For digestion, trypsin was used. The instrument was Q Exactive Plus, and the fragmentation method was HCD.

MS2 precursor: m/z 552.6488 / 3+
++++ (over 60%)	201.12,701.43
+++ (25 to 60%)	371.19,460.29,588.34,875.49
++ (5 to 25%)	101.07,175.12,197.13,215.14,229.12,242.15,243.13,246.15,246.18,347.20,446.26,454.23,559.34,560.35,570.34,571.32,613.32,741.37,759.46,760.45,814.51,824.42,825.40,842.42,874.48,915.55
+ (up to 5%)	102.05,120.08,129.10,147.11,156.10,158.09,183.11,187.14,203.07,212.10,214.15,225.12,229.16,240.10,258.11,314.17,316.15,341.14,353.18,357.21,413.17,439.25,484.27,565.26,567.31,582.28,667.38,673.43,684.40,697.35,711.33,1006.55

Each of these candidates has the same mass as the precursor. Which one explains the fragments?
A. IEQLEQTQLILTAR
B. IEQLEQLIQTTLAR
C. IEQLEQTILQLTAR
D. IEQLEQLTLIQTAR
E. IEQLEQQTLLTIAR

Chosen: C (IEQLEQTILQLTAR). b and y ions matched in the spectrum: 12 for A, 9 for B, 14 for C, 11 for D and 9 for E.

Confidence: 99%
Ion assignments: 101.07 is Imm-Q, 102.05 is Imm-E, 158.09 is y1-17, 175.12 is y1, 214.15 is int. QL-28, 215.14 is a2, 225.12 is b2-18, 240.10 is int. EQ-18, 242.15 is int. QL, 243.13 is b2, 246.15 is y2, 258.11 is int. EQ, 347.20 is y3, 353.18 is b3-18, 371.19 is b3, 460.29 is y4, 484.27 is b4, 570.34 is y5-18, 571.32 is y5-17, 588.34 is y5, 613.32 is b5, 684.40 is y6-17, 701.43 is y6, 741.37 is b6, 814.51 is y7, 824.42 is b7-18, 842.42 is b7, 915.55 is y8